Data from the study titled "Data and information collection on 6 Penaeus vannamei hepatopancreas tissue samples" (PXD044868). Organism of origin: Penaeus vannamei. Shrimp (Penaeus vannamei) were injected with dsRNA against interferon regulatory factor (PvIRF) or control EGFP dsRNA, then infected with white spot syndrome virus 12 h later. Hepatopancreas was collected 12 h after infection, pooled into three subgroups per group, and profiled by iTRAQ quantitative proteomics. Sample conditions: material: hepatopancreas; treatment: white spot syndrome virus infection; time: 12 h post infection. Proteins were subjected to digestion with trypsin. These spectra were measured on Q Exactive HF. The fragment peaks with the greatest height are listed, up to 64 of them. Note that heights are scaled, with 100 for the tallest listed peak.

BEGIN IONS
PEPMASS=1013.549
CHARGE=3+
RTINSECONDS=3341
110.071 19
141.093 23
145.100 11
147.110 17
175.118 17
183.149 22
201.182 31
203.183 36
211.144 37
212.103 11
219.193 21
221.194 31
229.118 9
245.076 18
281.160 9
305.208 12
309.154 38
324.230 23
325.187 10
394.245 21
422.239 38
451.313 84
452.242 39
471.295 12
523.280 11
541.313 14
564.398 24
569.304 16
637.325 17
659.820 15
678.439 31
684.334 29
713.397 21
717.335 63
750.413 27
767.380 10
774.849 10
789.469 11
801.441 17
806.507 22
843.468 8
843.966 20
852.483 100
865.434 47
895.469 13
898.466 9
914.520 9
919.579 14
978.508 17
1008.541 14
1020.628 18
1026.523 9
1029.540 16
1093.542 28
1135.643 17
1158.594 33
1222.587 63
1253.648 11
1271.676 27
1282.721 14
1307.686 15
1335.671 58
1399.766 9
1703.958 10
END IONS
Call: (+304.21)-M(+15.99)ANIDLDELPPNLFDTLQNIK(+304.21)
Conf.: 0.99
Mods: an iTRAQ 8-plex tag on the N-terminus, oxidation on M1 and an iTRAQ 8-plex tag on K21
Calculated mass: 3037.6255 Da
Cleavages seen: 17 of 20
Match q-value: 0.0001
Protein match: Oplophorus-luciferin 2-monooxygenase non-catalytic subunit (C7M84_006288, A0A3R7P4H1)
Protein positions: 218-238
Protein's organism: Penaeus vannamei
Neutral mass: 3037.625 Da
Order taken from the database: P10-L13
What each peak is: 852.483 = y12^2+, 451.313 = y1, 1222.587 = b8, 1335.671 = b9, 865.434 = b5, 452.242 = b1, 422.239 = internal LPPN, 309.154 = internal PPN, 211.144 = internal LP, 1158.594 = b8-64, 678.439 = y3, 684.334 = internal PPNLFD, 1093.542 = b7, 750.413 = b4, 1271.676 = b9-64, 564.398 = y2, 183.149 = internal LP-28, 806.507 = y4, 843.966 = y12-17^2+, 245.076 = internal DE, 1020.628 = y6, 637.325 = b3, 1135.643 = y7, 978.508 = b6, 801.441 = y18^3+, 569.304 = internal PPNLF, 1029.540 = b7-64, 1282.721 = y8, 919.579 = y5, 305.208 = cleaved tag, 523.280 = b2, 789.469 = y4-17, 212.103 = internal PN, 1703.958 = y12, 325.187 = internal PNL, 229.118 = internal ID, 914.520 = b6-64, 843.468 = y12-18^2+